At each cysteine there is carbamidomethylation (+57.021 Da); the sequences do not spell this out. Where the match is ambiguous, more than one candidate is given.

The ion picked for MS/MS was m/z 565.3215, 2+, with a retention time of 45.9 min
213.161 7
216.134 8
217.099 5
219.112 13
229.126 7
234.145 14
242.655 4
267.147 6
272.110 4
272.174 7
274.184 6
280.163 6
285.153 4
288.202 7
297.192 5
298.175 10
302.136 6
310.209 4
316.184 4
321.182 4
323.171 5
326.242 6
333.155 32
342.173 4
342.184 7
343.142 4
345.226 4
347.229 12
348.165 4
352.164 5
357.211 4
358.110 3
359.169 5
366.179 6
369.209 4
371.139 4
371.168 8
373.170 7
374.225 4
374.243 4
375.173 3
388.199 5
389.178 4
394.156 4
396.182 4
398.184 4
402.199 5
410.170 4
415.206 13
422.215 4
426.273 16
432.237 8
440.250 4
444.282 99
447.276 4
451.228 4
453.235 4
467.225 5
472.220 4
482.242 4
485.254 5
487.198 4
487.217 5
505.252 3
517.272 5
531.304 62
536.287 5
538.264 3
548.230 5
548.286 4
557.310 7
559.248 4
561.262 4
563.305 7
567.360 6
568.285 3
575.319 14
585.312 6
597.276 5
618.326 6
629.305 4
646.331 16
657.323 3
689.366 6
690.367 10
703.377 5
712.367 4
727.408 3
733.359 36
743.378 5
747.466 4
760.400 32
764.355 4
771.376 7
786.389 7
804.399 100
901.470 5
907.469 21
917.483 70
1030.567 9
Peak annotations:
* 432.24 = y3
* 531.30 = y4
* 646.33 = y5
* 733.36 = y6
* 804.40 = y7
* 917.48 = y8
* 1030.57 = y9
* 213.16 = b2
* 326.24 = b3
* 415.21 = y3-NH3
* 629.31 = y5-NH3
* 786.39 = y7-H2O
* 302.14 = int(SDV)
* 373.17 = int(ASDV)
* 472.22 = int(DVWA)
Possible identities:
  VLIASDVWAR (confidence 99%)
Modified residues: none; Theoretical neutral mass: 1128.6291 Da; Precursor error: -0.6 ppm; Source protein: DEAD-box ATP-dependent RNA helicase 34 (RH34, Q9C8J1); Taxon: Arabidopsis thaliana; Neutral mass: 1128.628 Da; Order taken from the database: W8-R10

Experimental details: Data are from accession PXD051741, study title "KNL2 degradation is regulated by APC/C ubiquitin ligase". The sample under study is from Arabidopsis thaliana. The sample: extract: IgG bead affinity purification, in-gel tryptic digest. Digestion of the proteins employed trypsin. MS instrument: maXis.